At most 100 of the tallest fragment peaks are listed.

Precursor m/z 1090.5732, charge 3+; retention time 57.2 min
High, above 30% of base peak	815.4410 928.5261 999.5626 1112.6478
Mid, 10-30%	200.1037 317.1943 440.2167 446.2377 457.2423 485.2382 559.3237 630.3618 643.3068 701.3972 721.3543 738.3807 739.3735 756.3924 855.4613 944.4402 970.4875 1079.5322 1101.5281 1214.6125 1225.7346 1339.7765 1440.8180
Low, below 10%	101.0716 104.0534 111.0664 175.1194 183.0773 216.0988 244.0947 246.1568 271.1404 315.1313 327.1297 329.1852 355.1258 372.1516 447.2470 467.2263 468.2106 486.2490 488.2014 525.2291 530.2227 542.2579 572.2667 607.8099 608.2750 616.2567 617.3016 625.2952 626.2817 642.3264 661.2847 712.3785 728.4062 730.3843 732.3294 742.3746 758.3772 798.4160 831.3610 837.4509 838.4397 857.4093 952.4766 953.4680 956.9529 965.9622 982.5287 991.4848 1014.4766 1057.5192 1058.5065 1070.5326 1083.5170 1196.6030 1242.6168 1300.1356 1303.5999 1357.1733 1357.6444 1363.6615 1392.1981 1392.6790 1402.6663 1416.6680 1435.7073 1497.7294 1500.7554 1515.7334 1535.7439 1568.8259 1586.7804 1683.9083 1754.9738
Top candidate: QADGIGTIVDMISDVADQTNLLALNAAIEAAR
Chance of being right: 0.99
Lower-ranked matches: n/a
Modified residues: none | Theoretical neutral mass: 3268.6609 Da | Cleavages seen: 28 of 31 | Precursor neutral mass: 3268.698 Da | Order not shown by the fragments: Q1-A2, S13-D14, D17-Q18
Ions assigned:
a1+ 101.0716
imm M 104.0534
y1+ 175.1194
b2-NH3+ 183.0773
b2+ 200.1037
internal-TN 216.0988
internal-DQ 244.0947
y2+ 246.1568
b3+ 315.1313
y3+ 317.1943
internal-TNL 329.1852
b4-NH3+ 355.1258
b4+ 372.1516
y4+ 446.2377
a5+ 457.2423
b5-H2O+ 467.2263
b5-NH3+ 468.2106
b5+ 485.2382
b6-NH3+ 525.2291
b6+ 542.2579
y5+ 559.3237
b7-H2O+ 625.2952
b7-NH3+ 626.2817
y6+ 630.3618
b7+ 643.3068
y7+ 701.3972
b8-H2O+ 738.3807
b8+ 756.3924
y8-NH3+ 798.4160
y8+ 815.4410
b9-H2O+ 837.4509
b9-NH3+ 838.4397
b9+ 855.4613
y9+ 928.5261
b10-H2O+ 952.4766
b10-NH3+ 953.4680
b10+ 970.4875
y10-NH3+ 982.5287
y10+ 999.5626
b11-H2O+ 1083.5170
b11+ 1101.5281
y11+ 1112.6478
b12-H2O+ 1196.6030
b12+ 1214.6125
y12+ 1225.7346
y13+ 1339.7765
b14+ 1416.6680
y14+ 1440.8180
b15-H2O+ 1497.7294
b15+ 1515.7334
b16+ 1586.7804
y16+ 1683.9083

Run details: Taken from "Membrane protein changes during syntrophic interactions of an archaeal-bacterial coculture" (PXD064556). Species listed for the study: Nitratidesulfovibrio vulgaris str. Hildenborough and Methanococcus maripaludis S2. Protein cleavage by trypsin. Spectra from Orbitrap Exploris 480, fragmentation method HCD.